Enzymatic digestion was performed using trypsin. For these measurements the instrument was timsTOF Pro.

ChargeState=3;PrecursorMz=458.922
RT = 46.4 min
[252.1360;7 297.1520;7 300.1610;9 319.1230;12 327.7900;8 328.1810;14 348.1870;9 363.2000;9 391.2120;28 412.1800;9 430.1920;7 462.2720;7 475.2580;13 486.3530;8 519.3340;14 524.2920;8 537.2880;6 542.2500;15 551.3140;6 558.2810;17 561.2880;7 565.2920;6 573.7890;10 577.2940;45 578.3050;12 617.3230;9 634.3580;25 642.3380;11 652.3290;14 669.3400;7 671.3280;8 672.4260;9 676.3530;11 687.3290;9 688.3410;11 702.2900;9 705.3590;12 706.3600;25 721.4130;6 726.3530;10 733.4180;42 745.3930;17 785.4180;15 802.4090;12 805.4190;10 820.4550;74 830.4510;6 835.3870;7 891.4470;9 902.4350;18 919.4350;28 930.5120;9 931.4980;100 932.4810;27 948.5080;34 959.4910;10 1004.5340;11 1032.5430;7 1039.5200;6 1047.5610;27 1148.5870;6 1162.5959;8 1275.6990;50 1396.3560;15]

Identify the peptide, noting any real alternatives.
1. VLDVQSVDKFPK (high)

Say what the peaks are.
y4 = 519.3340 | y5 = 634.3580 | y6 = 733.4180 | y7 = 820.4550 | y8 = 948.5080 | y9 = 1047.5610 | y9^2 = 524.2920 | y10 = 1162.5959 | y11 = 1275.6990 | b3 = 328.1810 | b6 = 642.3380 | y5-NH3 = 617.3230 | y8-H2O = 930.5120 | y8-NH3 = 931.4980 | DVQS internal = 430.1920

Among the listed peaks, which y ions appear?
y4, y5, y6, y7, y8, y9, y10 and y11.